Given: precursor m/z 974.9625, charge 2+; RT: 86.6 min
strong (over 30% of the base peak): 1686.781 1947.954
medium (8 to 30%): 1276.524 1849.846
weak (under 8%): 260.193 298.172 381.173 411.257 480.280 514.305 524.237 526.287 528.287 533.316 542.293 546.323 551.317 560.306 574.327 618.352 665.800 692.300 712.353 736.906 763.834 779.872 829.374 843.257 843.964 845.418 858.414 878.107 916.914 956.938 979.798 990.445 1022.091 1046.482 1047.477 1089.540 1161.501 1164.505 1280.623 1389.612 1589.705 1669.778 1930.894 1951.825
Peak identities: y2 at 260.19, y4 at 480.28, y5 at 551.32, y7 at 858.41, y9 at 1046.48, y10 at 1161.50, y11 at 1276.52, y12 at 1389.61, y15 at 1686.78, y16 at 1849.85, b5 at 560.31, y16-NH3++ at 916.91, b5-H2O at 542.29, int PSL at 298.17, int PSLL at 411.26, int PSLLD at 526.29, y9 isotope at 1047.48
Possible sequences: {"VYPSLLDDGMFC(+57.02)AGYLK": "very high"}
Chemical formula: C89H133N19O26S2; Monoisotopic mass: 1947.9111 Da; Mass error: -0.3 ppm; Measured neutral mass: 1947.910 Da; Order not fixed by the main ion series: P3-L5, G9-M10, F11-C12, G14-Y15, L16-K17

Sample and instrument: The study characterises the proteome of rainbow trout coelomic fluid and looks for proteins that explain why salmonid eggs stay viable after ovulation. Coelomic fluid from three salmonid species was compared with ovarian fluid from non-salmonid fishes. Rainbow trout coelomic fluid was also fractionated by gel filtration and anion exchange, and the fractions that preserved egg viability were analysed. Enzyme used for proteolysis: trypsin. Spectrometer: timsTOF Pro.